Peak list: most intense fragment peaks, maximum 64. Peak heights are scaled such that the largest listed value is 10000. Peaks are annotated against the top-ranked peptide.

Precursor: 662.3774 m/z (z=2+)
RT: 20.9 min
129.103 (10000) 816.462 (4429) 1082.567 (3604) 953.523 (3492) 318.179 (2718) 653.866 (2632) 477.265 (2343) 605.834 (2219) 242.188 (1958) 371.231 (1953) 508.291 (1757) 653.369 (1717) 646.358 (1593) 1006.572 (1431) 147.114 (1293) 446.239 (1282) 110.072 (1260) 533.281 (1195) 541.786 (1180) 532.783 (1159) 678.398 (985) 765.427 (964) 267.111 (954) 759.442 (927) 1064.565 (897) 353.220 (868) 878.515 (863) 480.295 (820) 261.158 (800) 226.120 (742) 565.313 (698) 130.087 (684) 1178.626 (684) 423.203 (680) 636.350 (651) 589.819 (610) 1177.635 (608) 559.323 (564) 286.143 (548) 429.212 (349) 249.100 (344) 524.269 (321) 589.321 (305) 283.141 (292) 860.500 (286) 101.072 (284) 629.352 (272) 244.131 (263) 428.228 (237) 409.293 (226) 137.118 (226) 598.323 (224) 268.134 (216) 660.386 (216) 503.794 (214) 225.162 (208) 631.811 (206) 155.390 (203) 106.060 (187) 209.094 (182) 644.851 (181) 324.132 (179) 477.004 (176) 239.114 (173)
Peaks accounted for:
147.114 → y1
261.158 → y2
318.179 → y3
446.239 → y4
559.323 → y5
646.358 → y6
759.442 → y7
816.462 → y8
953.523 → y9
477.265 → y9^2
1082.567 → y10
541.786 → y10^2
605.834 → y11^2
242.188 → b2
371.231 → b3
508.291 → b4
565.313 → b5
678.398 → b6
765.427 → b7
878.515 → b8
1006.572 → b9
503.794 → b9^2
1177.635 → b11
589.321 → b11^2
129.103 → y1-H2O
130.087 → y1-NH3
244.131 → y2-NH3
428.228 → y4-H2O
429.212 → y4-NH3
1064.565 → y10-H2O
532.783 → y10-H2O^2
225.162 → b2-NH3
353.220 → b3-H2O
660.386 → b6-H2O
860.500 → b8-H2O
480.295 → a4
653.369 → precursor-H2O^2
653.866 → precursor-NH3^2
239.114 → int(EH-CO)
249.100 → int(EH-H2O)
267.111 → int(EH)
324.132 → int(EHG)
101.072 → imm. Q
110.072 → imm. H
533.281 → y10-H2O^2 iso1
Best candidate: LKEHGLSIQGNK
Conf.: secure
PTMs: none
Precursor mass error: +7.2 ppm
Matched intensity: 90%
Neutral mass: 1322.740 Da
Order not shown by the fragments: none

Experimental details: Sample: Homo sapiens. Digestion protease: trypsin. MS2 fragmentation method: HCD.